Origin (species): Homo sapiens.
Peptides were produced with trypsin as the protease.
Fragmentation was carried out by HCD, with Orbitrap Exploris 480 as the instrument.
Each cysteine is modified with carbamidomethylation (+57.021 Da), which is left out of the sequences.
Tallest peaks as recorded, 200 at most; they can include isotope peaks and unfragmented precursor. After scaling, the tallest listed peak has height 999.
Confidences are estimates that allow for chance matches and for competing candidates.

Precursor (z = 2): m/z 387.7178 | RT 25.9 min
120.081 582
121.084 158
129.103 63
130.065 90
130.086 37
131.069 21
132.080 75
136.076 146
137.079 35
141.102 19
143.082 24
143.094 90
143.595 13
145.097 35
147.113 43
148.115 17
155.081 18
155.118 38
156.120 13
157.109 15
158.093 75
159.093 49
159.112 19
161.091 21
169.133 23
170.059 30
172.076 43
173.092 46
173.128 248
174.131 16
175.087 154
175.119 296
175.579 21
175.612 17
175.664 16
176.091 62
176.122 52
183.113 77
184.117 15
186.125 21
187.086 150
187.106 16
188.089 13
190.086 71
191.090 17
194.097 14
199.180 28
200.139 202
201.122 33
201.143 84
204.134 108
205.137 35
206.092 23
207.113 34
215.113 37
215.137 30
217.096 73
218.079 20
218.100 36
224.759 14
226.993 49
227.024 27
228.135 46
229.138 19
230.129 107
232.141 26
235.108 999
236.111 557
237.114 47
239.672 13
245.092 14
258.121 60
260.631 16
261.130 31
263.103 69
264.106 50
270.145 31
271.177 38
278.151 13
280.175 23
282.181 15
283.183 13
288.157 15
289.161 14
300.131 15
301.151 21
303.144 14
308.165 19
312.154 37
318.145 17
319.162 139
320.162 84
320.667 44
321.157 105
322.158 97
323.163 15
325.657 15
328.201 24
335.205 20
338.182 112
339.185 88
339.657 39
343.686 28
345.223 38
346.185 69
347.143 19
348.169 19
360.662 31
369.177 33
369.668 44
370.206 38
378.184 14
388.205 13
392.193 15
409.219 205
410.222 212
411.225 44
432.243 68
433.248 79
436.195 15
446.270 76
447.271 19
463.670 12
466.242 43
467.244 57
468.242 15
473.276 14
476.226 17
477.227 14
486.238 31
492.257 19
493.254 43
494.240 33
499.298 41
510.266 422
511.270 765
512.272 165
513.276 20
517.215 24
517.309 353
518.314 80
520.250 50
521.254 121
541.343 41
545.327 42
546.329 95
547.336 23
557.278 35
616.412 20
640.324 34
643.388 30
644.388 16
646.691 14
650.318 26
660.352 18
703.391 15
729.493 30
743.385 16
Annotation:
175.12 → y1 +R
232.14 → y2 +G
345.22 → y3 +I
446.27 → y4 +T
517.31 → y5 +A
703.39 → y6 +W
258.12 → b2 +AW
157.11 → y1-H2O
158.09 → y1-NH3
215.11 → y2-NH3
328.20 → y3-NH3
499.30 → y5-H2O
343.69 → y6-NH3^2
230.13 → a2
159.09 → immonium W
447.27 → y4 iso1
518.31 → y5 iso1
Peptide: AWATIGR
Confidence: 90%
Precursor mass error: +3.4 ppm; Intensity explained: 12%; Backbone bonds with an ion: 6 of 6; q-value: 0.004; Protein match: Tonsoku-like protein (TONSL, Q96HA7); Location: 109-115; Species: Homo sapiens; Stretches of unproven order: none